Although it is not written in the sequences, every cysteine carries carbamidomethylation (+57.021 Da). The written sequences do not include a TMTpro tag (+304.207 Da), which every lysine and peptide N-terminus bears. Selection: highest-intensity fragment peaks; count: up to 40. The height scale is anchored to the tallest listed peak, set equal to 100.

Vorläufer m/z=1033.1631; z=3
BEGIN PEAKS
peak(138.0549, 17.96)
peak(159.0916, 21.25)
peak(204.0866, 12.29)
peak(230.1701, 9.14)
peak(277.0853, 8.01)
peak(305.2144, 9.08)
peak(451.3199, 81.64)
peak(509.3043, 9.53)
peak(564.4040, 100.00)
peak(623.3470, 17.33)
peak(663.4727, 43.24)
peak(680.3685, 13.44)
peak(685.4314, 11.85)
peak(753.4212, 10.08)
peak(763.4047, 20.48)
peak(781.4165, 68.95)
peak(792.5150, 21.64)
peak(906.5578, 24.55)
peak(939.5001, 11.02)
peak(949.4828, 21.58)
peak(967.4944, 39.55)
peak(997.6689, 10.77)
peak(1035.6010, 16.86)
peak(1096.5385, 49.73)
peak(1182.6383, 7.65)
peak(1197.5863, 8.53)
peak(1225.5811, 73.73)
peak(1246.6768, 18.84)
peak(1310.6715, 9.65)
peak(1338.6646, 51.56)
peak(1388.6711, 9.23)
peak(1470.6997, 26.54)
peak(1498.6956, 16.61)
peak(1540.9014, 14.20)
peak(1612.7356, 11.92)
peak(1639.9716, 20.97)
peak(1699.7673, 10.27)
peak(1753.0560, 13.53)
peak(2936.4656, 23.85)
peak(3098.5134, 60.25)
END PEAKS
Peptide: GFNGTWEELCNSSEM(+15.99)ENEVLK
Assignment confidence: confident, 99%
Mods: oxidation on M15 | Formula: C120[13C]14H207N29[15N]4O46S2 | Monoisotopic mass: 3096.4665 Da | Error: +0.3 ppm | Order not shown by the fragments: G1-F2, S13-E14
Peak annotations:
y1 451.3199
y2 564.4040
y3 663.4727
y4 792.5150
y5 906.5578
y6 1035.6010
y7 1182.6383
b2 509.3043
b3 623.3470
b4 680.3685
b5 781.4165
b6 967.4944
b7 1096.5385
b8 1225.5811
b9 1338.6646
b10 1498.6956
b11 1612.7356
b12 1699.7673
b5-H2O 763.4047
b6-H2O 949.4828
a5 753.4212
a6 939.5001
a8 1197.5863
a9 1310.6715
a10 1470.6997
int(EM(+15.99)) 277.0853
imm. W 159.0916
whole tag 305.2144

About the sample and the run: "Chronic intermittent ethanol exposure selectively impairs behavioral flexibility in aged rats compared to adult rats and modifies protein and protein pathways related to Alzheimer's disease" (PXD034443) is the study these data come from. organism=Rattus norvegicus. Peptides were generated by digestion with trypsin. Recorded on Q Exactive HF.